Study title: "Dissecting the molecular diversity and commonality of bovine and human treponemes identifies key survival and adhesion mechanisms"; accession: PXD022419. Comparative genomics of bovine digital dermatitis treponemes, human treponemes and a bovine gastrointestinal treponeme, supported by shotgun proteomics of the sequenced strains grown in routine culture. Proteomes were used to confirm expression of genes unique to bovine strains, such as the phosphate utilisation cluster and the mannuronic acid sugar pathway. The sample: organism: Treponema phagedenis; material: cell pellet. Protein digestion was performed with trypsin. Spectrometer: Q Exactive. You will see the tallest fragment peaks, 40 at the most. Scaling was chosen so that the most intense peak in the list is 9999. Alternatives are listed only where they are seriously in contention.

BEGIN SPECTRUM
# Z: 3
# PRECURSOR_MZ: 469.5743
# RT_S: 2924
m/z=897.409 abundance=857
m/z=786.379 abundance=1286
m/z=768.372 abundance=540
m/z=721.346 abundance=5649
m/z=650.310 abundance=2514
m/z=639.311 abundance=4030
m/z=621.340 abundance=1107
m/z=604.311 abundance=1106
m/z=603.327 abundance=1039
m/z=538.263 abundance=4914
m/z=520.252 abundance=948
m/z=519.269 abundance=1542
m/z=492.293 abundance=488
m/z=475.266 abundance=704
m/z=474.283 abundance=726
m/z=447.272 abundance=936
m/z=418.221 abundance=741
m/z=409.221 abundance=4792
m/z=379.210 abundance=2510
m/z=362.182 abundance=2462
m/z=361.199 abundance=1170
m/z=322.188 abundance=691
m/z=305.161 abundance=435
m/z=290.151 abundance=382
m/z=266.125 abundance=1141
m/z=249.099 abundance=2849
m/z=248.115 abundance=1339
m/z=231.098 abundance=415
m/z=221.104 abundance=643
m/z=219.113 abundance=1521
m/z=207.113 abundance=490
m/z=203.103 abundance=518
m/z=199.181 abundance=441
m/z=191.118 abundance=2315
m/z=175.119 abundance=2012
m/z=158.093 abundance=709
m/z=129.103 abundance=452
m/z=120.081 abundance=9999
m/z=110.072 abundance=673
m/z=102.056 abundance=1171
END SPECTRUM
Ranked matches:
1) QHLIEFTESFR | 0.99
Mods: none | Chemical formula: C64H95N17O19 | Precursor error: +1.5 ppm | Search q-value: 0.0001 | Source protein: Efflux ABC transporter, permease protein (FUT82_12185, A0A0B7GX42) | Residues: 70-80
Peak annotations: {"imm E": 102.056, "imm H": 110.072, "imm F": 120.081, "y1-NH3": 158.093, "y1": 175.119, "internal-TE-CO": 203.103, "internal-TE": 231.098, "b2-H2O": 248.115, "b2-NH3": 249.099, "b2": 266.125, "y2-NH3": 305.161, "y2": 322.188, "b3-H2O": 361.199, "b3-NH3": 362.182, "b3": 379.210, "y3": 409.221, "b4-H2O": 474.283, "b4-NH3": 475.266, "b4": 492.293, "y4-H2O": 520.252, "y4": 538.263, "b5-H2O": 603.327, "b5-NH3": 604.311, "b5": 621.340, "y5": 639.311, "y6-H2O": 768.372, "y6": 786.379, "y7-H2O": 897.409}
Likely also present: AFAMTGWR/2 at m/z 470.23, with b2 219.113, b3 290.151, y3 418.221, y4 519.269, y5 650.310, y6 721.346